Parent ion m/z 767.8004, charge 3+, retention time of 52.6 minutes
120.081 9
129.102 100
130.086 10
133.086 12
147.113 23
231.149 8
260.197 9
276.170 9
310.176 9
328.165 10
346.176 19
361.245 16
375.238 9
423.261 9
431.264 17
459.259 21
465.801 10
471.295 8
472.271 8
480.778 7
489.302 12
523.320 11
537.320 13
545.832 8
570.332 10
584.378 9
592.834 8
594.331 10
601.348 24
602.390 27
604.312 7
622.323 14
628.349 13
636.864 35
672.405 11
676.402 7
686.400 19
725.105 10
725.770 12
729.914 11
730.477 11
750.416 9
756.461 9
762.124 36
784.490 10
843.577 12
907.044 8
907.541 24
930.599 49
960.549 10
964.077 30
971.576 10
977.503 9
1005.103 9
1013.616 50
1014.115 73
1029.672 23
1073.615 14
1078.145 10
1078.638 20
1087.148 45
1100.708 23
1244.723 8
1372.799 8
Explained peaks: Imm-F = 120.081, y1-H2O = 129.102, y1-NH3 = 130.086, y1 = 147.113, y2 = 260.197, b2 = 276.170, y3 = 361.245, b3 = 375.238, y8^2 = 465.801, b4-NH3 = 471.295, y4-NH3 = 472.271, b8^2 = 480.778, y4 = 489.302, b9^2 = 537.320, y5-H2O = 584.378, b10-NH3^2 = 592.834, b10^2 = 601.348, y5 = 602.390, b11-NH3^2 = 628.349, b11^2 = 636.864, b12^2 = 686.400, y19^3 = 725.105, b13^2 = 729.914, y6 = 730.477, p-NH3^3 = 762.124, y7 = 843.577, b16^2 = 907.044, y16^2 = 907.541, y8 = 930.599, b8 = 960.549, y17^2 = 964.077, y18-NH3^2 = 1005.103, y18^2 = 1013.616, y18^2+i = 1014.115, y9 = 1029.672, b9 = 1073.615, b19^2 = 1078.145, y19-NH3^2 = 1078.638, y19^2 = 1087.148, y10 = 1100.708
Ranking: {"KFVLMRANIQAVSLKIQTLK": 0.99}
Modified residues: none | Error: +1.2 ppm | Explained intensity: 77% | Species: Homo sapiens | Observed mass: 2300.379 Da | Stretches of unproven order: M5-N8

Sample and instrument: Species sampled: Homo sapiens. Enzyme used for proteolysis: trypsin. MS/MS fragmentation: HCD.